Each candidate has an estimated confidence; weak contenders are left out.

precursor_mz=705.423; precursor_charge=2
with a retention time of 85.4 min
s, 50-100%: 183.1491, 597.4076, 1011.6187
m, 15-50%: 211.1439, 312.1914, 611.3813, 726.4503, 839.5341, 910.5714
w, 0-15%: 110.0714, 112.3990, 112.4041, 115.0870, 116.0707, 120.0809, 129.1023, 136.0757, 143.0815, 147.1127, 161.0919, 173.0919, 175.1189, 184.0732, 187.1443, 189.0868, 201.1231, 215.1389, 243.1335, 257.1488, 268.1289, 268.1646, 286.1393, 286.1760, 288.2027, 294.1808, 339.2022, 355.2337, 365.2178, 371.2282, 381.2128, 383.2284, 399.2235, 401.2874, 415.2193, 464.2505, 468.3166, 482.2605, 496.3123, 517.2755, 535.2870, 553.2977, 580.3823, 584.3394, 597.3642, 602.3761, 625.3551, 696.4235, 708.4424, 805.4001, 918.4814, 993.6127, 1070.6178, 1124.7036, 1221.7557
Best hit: STPITALEPVIIR, probability 99%
PTMs: none | Calculated mass: 1408.8290 Da | Backbone bonds with an ion: 10 of 12 | Source protein: Eukaryotic translation initiation factor 3 subunit A (TIF32, A0A0F7SLV8) | Precursor neutral mass: 1408.831 Da
Fragment matches:
| m/z | ion |
|---|---|
| 161.0919 | a_2 |
| 173.0919 | int. TA |
| 175.1189 | y_1 |
| 183.1491 | int. PI-CO |
| 187.1443 | int. IT-CO |
| 189.0868 | b_2 |
| 211.1439 | int. PI |
| 215.1389 | int. IT |
| 243.1335 | int. LE |
| 268.1289 | b_3-H2O |
| 268.1646 | int. ITA-H2O |
| 286.1393 | b_3 |
| 286.1760 | int. ITA |
| 288.2027 | y_2 |
| 294.1808 | int. TPI-H2O |
| 312.1914 | int. TPI |
| 371.2282 | a_4 |
| 381.2128 | b_4-H2O |
| 383.2284 | int. PITA |
| 399.2235 | b_4 |
| 401.2874 | y_3 |
| 415.2193 | int. TALE |
| 482.2605 | b_5-H2O |
| 496.3123 | int. PITAL |
| 553.2977 | b_6-H2O |
| 580.3823 | y_5-NH3 |
| 597.4076 | y_5 |
| 602.3761 | y_11-H2O++ |
| 611.3813 | y_11++ |
| 625.3551 | int. PITALE |
| 708.4424 | y_6-H2O |
| 726.4503 | y_6 |
| 839.5341 | y_7 |
| 910.5714 | y_8 |
| 993.6127 | y_9-H2O |
| 1011.6187 | y_9 |
| 1124.7036 | y_10 |
| 1221.7557 | y_11 |

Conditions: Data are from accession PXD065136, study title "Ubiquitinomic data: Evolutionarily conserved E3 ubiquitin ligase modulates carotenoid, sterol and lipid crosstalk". The sample was taken from Phaffia rhodozyma. Conditions of this sample: strain: CBS 6938; material: cells; time: 12 h culture; extract: K-ε-GG ubiquitin remnant peptide enrichment. Proteolytic enzyme: trypsin. For these measurements the instrument was Q Exactive HF-X and fragmentation was done by HCD.